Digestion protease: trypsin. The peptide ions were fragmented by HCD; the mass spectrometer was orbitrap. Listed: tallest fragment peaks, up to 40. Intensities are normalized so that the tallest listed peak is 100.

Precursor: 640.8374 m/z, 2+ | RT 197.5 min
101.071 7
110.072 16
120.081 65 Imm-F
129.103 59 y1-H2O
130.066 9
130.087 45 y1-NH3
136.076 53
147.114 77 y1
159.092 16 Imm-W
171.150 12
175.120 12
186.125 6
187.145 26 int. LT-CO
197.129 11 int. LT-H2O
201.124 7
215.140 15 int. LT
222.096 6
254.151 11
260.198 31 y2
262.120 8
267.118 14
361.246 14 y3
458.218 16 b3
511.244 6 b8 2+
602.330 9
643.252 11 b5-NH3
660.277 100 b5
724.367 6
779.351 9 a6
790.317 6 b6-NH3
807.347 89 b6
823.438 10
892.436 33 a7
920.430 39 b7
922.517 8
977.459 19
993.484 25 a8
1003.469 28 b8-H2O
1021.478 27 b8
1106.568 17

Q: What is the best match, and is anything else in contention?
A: RWDSDFLTLK
Certainty: 0.99
Runners-up: none